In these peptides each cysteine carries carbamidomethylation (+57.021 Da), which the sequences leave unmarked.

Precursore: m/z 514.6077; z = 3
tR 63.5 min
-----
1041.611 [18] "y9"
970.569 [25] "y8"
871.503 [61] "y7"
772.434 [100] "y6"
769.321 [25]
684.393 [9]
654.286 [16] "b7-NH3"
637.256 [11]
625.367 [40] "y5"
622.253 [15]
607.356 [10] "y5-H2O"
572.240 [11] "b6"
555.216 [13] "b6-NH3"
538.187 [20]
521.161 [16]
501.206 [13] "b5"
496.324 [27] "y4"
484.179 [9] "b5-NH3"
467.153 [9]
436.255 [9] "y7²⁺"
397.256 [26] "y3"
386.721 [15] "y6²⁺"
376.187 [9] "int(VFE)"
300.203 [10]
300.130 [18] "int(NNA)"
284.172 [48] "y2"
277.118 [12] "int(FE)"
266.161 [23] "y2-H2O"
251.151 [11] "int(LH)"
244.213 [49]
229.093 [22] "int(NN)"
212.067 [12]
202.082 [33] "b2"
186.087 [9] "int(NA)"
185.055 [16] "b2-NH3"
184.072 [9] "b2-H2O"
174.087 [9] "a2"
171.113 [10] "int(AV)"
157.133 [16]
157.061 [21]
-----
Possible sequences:
- SNNNAAVVFEVLHK (very high)
Formula: C68H108N20O21 | Intensity explained: 75% | Cleavages seen: 9 of 13 | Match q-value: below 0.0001 | Measured neutral mass: 1540.801 Da

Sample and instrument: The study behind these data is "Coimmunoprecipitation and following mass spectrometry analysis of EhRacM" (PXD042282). Taxonomy: Entamoeba histolytica HM-1:IMSS. DSP crosslinking, anti-HA agarose immunoprecipitation, HA-peptide elution; SP3 cleanup, reduction/alkylation, on-bead trypsin digestion; nanoLC C18 reverse-phase, Orbitrap Fusion Lumos DDA with HCD; Mascot/Scaffold search. The sample: strain: HM-1:IMSS; material: trophozoites; genotype: empty vector (pEhEx-HA mock); treatment: DSP crosslinking; medium: BIS medium; extract: anti-HA co-immunoprecipitation eluate. Proteolysis was carried out with trypsin. The mass spectrometer used for acquisition was Orbitrap Fusion Lumos.